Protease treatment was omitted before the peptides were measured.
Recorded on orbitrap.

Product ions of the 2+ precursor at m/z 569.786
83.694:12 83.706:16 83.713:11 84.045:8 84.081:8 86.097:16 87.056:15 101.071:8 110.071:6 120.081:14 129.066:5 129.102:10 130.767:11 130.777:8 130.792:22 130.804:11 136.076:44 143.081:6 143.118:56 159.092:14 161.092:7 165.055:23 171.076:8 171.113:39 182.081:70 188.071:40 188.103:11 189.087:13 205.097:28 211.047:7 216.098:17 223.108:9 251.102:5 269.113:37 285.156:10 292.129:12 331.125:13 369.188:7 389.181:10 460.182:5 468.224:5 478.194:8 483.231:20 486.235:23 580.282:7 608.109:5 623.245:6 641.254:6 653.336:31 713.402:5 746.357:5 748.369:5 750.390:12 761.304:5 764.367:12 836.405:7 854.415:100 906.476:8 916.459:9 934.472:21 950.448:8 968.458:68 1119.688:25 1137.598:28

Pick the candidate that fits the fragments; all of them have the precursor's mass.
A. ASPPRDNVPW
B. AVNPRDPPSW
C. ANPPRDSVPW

Option B. The b and y ions that match come to 2 for A, 11 for B and 2 for C.

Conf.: 99%
Peak assignments:
y7 854.415
y8 968.458
a2 143.118
b2 171.113
b6 653.336
y1 205.097
y4 486.235
b9 934.472
internal-NPRD 483.231
imm. N 87.056
imm. W 159.092
y2 292.129
b7 750.390
b3 285.156
y3 389.181
b9-H2O 916.459
y8-H2O 950.448
a9 906.476
y7-H2O 836.405
internal-PRD 369.188
y4-H2O 468.224